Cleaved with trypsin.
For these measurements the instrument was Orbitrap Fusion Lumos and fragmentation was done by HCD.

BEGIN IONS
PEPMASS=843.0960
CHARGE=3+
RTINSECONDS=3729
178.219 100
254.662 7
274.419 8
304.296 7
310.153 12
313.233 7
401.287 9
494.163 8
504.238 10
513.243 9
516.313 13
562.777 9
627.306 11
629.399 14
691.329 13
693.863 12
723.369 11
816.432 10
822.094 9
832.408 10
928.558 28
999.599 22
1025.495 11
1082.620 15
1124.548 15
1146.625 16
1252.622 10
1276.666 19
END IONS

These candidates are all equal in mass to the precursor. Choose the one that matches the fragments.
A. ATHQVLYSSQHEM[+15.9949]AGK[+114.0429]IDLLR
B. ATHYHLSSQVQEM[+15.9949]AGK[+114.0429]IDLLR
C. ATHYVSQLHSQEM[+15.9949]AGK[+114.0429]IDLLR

Answer: B (ATHYHLSSQVQEM[+15.9949]AGK[+114.0429]IDLLR). Compare the matched b and y ions: 9 for A, 14 for B and 11 for C.

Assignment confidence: 99%
Ion assignments:
- 310.153: b3+
- 401.287: y3+
- 504.238: b9-H2O++
- 513.243: b9++
- 516.313: y4+
- 562.777: b10++
- 629.399: y5+
- 691.329: b12++
- 693.863: y11-NH3++
- 723.369: b6+
- 928.558: y7+
- 999.599: y8+
- 1025.495: b9+
- 1124.548: b10+
- 1146.625: y9+
- 1252.622: b11+